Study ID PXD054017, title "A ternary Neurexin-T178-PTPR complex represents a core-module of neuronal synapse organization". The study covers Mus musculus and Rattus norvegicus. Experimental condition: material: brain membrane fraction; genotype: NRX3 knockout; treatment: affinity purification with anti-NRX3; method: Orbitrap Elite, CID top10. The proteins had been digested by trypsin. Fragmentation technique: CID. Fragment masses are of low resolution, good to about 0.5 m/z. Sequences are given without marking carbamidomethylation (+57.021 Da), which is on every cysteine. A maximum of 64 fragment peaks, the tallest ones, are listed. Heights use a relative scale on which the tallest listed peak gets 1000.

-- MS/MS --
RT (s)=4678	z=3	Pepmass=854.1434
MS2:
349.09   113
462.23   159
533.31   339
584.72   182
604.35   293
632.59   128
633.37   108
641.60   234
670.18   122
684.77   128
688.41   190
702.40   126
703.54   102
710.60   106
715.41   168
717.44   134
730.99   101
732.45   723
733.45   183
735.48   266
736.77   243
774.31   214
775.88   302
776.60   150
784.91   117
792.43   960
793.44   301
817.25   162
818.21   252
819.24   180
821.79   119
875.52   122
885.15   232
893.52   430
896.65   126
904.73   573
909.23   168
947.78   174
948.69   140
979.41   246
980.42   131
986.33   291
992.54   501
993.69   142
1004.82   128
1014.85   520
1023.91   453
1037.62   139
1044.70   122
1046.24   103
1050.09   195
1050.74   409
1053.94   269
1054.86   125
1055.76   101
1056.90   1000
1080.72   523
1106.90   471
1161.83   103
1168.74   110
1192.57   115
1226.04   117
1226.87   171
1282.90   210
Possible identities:
* M[+15.9949]LQMLVLPLIISSLVTGMAALDSK | 50%
* MLQM[+15.9949]LVLPLIISSLVTGMAALDSK | 50%
Neutral mass: 2559.408 Da
Ion assignments (best match): 349.09: y3, 462.23: y4, 533.31: y5, 604.35: y6, 715.41: b6-NH3, 717.44: y7-H2O, 732.45: b6, 733.45: b6 isotope, 735.48: y7, 784.91: b14 2+, 792.43: y8, 793.44: y8 isotope, 885.15: b16 2+, 893.52: y9, 904.73: b17-H2O 2+, 979.41: b18 2+, 992.54: y10, 993.69: y10 isotope, 1014.85: b19 2+, 1037.62: b9-H2O, 1050.09: b20 2+, 1106.90: b21 2+, 1168.74: b10, 1192.57: y12